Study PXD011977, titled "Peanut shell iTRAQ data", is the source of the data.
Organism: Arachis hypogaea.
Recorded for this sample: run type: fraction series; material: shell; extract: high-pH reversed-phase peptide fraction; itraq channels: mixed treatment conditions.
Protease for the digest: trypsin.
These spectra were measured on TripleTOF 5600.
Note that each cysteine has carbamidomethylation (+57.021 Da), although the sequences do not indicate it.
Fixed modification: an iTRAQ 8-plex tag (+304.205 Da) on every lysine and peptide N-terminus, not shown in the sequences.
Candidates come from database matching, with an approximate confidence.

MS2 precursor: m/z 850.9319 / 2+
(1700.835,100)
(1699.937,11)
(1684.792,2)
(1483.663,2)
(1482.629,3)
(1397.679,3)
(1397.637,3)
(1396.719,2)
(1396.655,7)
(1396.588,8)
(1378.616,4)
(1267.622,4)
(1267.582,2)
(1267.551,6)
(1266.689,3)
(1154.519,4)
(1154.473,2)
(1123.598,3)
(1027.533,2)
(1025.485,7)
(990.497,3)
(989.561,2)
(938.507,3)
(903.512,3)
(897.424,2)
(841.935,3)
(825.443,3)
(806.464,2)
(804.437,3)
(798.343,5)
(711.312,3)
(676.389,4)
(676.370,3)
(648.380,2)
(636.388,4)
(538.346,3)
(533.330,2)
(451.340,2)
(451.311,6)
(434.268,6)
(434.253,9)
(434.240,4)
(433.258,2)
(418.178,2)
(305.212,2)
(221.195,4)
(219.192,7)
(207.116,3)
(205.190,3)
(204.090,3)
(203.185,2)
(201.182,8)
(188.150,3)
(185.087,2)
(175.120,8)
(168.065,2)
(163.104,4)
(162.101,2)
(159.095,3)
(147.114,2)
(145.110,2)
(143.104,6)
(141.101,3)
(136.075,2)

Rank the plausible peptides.
ELEQVSFEMER
Match confidence: 0.99
Other possibilities: nothing close

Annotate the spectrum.
175.12 y1
305.21 whole tag
418.18 y3-NH3
434.25 b1
648.38 a3
676.39 b3
711.31 y5
798.34 y6
804.44 b4
841.94 p-H2O 2+
897.42 y7
903.51 b5
1025.49 y8
1154.52 y9
1267.58 y10
1397.68 b9

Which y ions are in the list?
y1, y5, y6, y7, y8, y9 and y10.

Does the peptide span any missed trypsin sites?
Zero.

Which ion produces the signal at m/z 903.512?
Peak m/z 903.512 -> b5: the first 5 residues (ELEQV), charge 1+.